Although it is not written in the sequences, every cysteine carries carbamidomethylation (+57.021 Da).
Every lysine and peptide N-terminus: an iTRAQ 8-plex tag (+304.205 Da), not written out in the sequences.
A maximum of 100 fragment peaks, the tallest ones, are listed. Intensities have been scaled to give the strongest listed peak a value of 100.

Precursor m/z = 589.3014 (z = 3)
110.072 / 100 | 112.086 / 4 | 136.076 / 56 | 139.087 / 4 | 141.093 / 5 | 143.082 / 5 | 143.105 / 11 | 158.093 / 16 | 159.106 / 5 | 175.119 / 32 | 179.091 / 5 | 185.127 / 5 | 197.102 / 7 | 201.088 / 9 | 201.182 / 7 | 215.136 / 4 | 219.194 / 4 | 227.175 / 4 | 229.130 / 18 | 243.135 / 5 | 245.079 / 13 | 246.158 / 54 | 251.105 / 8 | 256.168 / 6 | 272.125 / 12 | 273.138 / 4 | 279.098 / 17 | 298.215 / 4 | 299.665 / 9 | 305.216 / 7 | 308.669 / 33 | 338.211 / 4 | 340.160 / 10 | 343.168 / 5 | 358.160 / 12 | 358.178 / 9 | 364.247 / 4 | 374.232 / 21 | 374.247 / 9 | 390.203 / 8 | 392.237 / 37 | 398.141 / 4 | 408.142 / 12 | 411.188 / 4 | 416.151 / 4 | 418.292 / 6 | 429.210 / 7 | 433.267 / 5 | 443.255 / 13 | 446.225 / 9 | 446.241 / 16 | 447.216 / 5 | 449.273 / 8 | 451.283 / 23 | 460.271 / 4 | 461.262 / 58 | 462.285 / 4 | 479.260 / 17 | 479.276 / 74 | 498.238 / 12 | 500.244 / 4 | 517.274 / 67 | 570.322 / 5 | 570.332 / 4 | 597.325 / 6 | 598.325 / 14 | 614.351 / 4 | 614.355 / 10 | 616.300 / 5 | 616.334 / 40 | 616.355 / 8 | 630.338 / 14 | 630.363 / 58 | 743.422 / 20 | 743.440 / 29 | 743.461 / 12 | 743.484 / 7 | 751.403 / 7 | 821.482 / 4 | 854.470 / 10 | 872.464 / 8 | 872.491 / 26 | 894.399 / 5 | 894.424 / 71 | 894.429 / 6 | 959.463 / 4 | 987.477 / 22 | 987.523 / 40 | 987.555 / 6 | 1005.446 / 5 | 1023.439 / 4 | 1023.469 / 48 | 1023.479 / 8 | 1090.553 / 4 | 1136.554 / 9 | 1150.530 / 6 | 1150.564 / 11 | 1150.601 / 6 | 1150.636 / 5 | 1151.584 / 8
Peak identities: {"Imm-H": 110.072, "Imm-R-NH3": 112.086, "Imm-Y": 136.076, "int(AA)": 143.082, "y1-NH3": 158.093, "y1": 175.119, "int(LA)": 185.127, "int(AE)": 201.088, "int(LL)": 227.175, "y2-NH3": 229.130, "int(EL)": 243.135, "int(DE)": 245.079, "y2": 246.158, "int(YD-CO)": 251.105, "int(AAE)": 272.125, "int(YD)": 279.098, "int(LLA)": 298.215, "b3-H2O 2+": 299.665, "b3 2+": 308.669, "int(DEL)": 358.160, "y3-NH3": 358.178, "a1": 364.247, "b4 2+": 390.203, "b1": 392.237, "int(YDE)": 408.142, "y4-NH3": 429.210, "y4": 446.241, "a2": 451.283, "b2-H2O": 461.262, "b2": 479.276, "y5-NH3": 500.244, "y5": 517.274, "b3-H2O": 598.325, "b3": 616.334, "y6": 630.363, "y7": 743.440, "y8-H2O": 854.470, "y8": 872.491, "b5": 894.424, "y9": 987.523, "b6-H2O": 1005.446, "b6": 1023.469, "b7": 1136.554, "y10": 1150.564}
Match: SSHYDELLAAEAR
Estimated confidence: 99%
Lower-ranked matches: nothing close
PTMs: only the fixed ones
Calculated mass: 1764.8949 Da
Error: -7.1 ppm
Explained intensity: 73%
Backbone bonds with an ion: 11 of 12
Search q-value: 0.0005
Protein's organism: Felis catus

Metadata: The material is from Felis catus. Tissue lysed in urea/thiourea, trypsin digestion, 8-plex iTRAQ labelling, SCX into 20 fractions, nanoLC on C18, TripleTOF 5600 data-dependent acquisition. Sample details: time: 7 days post-infection. For digestion, trypsin was used. The instrument used was TripleTOF 5600.